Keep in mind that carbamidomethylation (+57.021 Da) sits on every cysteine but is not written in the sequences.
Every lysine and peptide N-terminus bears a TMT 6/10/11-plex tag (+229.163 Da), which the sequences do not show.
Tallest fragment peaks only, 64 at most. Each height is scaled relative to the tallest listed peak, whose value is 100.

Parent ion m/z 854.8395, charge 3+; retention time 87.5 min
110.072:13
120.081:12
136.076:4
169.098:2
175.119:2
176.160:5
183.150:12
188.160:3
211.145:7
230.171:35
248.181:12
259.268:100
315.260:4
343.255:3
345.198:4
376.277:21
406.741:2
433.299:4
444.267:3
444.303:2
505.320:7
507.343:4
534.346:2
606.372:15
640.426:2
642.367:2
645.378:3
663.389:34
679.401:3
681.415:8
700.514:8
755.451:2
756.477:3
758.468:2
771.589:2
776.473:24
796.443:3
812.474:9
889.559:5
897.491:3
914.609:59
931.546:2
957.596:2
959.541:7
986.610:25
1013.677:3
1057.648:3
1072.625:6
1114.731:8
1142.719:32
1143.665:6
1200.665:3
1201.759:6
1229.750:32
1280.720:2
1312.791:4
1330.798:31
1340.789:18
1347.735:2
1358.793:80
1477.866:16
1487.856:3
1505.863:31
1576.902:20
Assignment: IKVDVESEFAPIIGTEK - 0.99
Modified residues: only the fixed ones | Elemental formula: C109[13C]12H199N22[15N]3O34 | Monoisotopic mass: 2561.4925 Da | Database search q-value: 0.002 | Source protein: Stage IV sporulation protein A (spoIVA, P35149) | Residues: 403-419 | Taxon: Bacillus subtilis | Specificity: one end was not made by the enzyme | Order not fixed by the main ion series: V3-D4
Annotation: 1358.793 b8, 914.609 b4, 230.171 intact tag, 663.389 y4, 1142.719 b6, 1229.750 b7, 1505.863 b9, 1330.798 a8, 986.610 y7, 776.473 y5, 376.277 y1, 1576.902 b10, 1340.789 b8-H2O, 1477.866 a9, 606.372 y3, 183.150 PI-CO internal, 120.081 immonium F, 1114.731 a6, 700.514 b2, 211.145 PI internal, 505.320 y2, 1201.759 a7, 889.559 y6, 315.260 a1, 507.343 b5++, 343.255 b1, 1057.648 y8, 1013.677 b5, 1487.856 b9-H2O, 645.378 y4-H2O, 758.468 y5-H2O, 771.589 a3, 169.098 AP internal

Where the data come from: Origin (species): Bacillus subtilis PY79. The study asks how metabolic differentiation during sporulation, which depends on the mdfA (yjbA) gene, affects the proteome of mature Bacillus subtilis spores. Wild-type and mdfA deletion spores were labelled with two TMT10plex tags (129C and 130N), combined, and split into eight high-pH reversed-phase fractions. Sample details: strain: PY79; material: mature spores; extract: high pH reversed-phase peptide fraction; fraction: 5. Digestion of the proteins employed trypsin. For these measurements the instrument was Orbitrap Fusion.